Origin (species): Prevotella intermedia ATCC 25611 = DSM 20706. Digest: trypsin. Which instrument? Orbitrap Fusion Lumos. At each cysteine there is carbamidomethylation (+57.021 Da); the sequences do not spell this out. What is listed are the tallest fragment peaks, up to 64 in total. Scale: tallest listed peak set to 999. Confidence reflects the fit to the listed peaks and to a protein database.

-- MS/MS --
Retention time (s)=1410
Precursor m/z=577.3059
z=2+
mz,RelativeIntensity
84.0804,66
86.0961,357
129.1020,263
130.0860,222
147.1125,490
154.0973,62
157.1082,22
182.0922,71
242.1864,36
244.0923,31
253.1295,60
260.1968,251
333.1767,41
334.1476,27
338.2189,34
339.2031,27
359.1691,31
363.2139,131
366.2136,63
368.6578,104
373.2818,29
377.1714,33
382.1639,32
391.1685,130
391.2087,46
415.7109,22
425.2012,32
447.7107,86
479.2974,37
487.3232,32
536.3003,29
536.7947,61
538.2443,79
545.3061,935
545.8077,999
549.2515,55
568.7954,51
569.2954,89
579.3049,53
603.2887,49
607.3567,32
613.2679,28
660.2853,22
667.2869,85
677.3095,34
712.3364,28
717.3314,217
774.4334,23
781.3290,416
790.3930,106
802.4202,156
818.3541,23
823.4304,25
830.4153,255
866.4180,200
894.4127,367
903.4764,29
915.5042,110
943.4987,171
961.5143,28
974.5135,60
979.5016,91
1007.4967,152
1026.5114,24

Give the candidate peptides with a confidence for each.
RAYM[Oxidation]ENLLK (confidence 0.99)

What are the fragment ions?
84.0804 (K-17 immonium); 86.0961 (L/I immonium); 129.1020 (y1-18); 130.0860 (y1-17); 147.1125 (y1); 242.1864 (y2-18); 260.1968 (y2); 334.1476 (b5^2); 363.2139 (a3); 373.2818 (y3); 382.1639 (b6-18^2); 391.1685 (b6^2); 391.2087 (b3); 447.7107 (b7^2); 487.3232 (y4); 538.2443 (b4); 545.3061 (precursor-64^2); 545.8077 (precursor-64^2+i); 568.7954 (precursor-17^2); 603.2887 (b5-64); 667.2869 (b5); 717.3314 (b6-64); 781.3290 (b6); 830.4153 (b7-64); 866.4180 (a7); 894.4127 (b7); 943.4987 (b8-64); 979.5016 (a8); 1007.4967 (b8)

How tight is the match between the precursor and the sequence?
Against the calculated m/z of 577.3053, the error is +1.0 ppm.